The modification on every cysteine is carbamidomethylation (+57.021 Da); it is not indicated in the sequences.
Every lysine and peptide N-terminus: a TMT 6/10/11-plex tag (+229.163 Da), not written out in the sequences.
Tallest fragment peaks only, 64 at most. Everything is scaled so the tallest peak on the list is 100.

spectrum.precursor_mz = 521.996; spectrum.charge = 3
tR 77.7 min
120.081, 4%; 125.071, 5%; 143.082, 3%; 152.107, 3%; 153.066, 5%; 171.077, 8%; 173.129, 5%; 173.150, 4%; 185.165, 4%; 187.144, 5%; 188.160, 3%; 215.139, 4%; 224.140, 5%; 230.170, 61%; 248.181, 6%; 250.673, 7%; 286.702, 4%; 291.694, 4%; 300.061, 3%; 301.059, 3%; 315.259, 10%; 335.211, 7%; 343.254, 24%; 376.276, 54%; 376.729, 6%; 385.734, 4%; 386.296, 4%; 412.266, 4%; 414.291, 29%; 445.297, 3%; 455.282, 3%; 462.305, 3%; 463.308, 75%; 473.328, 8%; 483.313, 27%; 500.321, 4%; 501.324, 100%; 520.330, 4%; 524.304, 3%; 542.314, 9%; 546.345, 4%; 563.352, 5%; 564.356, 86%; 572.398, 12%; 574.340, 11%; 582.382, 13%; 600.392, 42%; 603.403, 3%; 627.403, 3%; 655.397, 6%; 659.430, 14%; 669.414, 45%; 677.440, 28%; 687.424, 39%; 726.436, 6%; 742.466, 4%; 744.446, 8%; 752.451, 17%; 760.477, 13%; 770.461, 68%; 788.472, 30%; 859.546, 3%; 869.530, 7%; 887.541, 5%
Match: LASVSTVLTSK [weak]; or IASVSTVLTSK [weak]
I/L variants: identical fragment masses.
Interpreted peaks, assuming the first: b3 = 501.324, y3 = 564.356, y2 = 463.308, b6-18 = 770.461, tag ion = 230.170, y1 = 376.276, b5-18 = 669.414, b4 = 600.392, b5 = 687.424, b6 = 788.472, b2 = 414.291, y4 = 677.440, b3-18 = 483.313, b1 = 343.254, y4-18 = 659.430, b4-18 = 582.382, a6 = 760.477, a4 = 572.398, a1 = 315.259, a3 = 473.328, b7-18 = 869.530, internal-LT-28 = 187.144, b7 = 887.541, y3-18 = 546.345, a2 = 386.296, internal-LT = 215.139, y2-18 = 445.297, y6-18 = 859.546

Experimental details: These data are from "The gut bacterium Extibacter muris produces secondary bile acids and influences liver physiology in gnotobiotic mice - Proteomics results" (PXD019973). Derived from Mus musculus. The protease used was trypsin. What were the spectra measured on? Q Exactive HF.